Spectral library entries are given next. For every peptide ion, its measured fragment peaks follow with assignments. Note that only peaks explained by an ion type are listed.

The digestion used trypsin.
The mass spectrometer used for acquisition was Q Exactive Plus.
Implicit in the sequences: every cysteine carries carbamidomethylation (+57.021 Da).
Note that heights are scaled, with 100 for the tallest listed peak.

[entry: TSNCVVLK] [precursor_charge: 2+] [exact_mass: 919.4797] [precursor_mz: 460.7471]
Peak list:
72.081;22 [V immonium]
74.061;100 [a1]
84.081;22 [K-17 immonium]
86.097;45 [L/I immonium]
87.056;23 [N immonium]
129.102;30 [y1-18]
130.086;23 [y1-17]
147.113;57 [y1]
161.092;80 [a2]
171.077;5 [b2-18]
189.087;41 [b2]
242.187;5 [y2-18]
260.106;6 [internal CV]
260.196;30 [y2]
275.079;7 [internal NC]
359.176;9 [internal CVV]
359.264;33 [y3]
374.147;25 [internal NCV]
458.335;7 [y4]
473.217;15 [internal NCVV]
618.365;29 [y5]
715.383;7 [y6-17]
732.405;73 [y6]
819.434;38 [y7]
Assignment confidence: confident, 99%

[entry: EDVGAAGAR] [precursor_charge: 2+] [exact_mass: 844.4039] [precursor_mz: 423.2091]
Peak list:
72.082;84 [V immonium]
84.045;9 [E-18 immonium]
88.040;3 [D immonium]
101.071;4 [internal GA-28]
102.055;13 [a1]
112.087;4 [R-17 immonium]
129.066;6 [internal GA]
129.102;50 [internal VG-28]
157.097;4 [internal VG]
158.092;3 [y1-17]
175.119;18 [y1]
217.082;7 [a2]
227.066;15 [b2-18]
245.077;27 [b2]
303.178;16 [y3]
326.134;12 [b3-18]
374.215;42 [y4]
383.155;19 [b4-18]
445.254;24 [y5]
454.193;4 [b5-18]
485.245;3 [y6-17]
502.273;100 [y6]
601.342;22 [y7]
716.366;3 [y8]
Assignment confidence: confident, 99%

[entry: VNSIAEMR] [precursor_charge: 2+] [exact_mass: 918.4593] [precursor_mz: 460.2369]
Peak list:
72.081;100 [V immonium]
84.045;4 [E-18 immonium]
86.097;31 [L/I immonium]
87.056;4 [N immonium]
102.055;2 [E immonium]
112.087;3 [R-17 immonium]
158.092;2 [y1-17]
173.128;7 [internal SI-28]
175.119;12 [y1]
186.124;5 [a2]
197.092;13 [b2-17]
201.086;2 [internal AE]
201.124;6 [internal SI]
202.082;3 [internal NS]
214.118;20 [b2]
283.140;8 [b3-18]
289.132;3 [y2-17]
301.151;8 [b3]
306.159;17 [y2]
314.171;2 [internal IAE]
401.696;5 [y7-18^2]
435.199;5 [y3]
489.212;2 [y4-17]
506.239;53 [y4]
619.321;16 [y5]
706.354;55 [y6]
802.385;2 [y7-18]
803.375;6 [y7-17]
820.399;19 [y7]
Assignment confidence: confident, 99%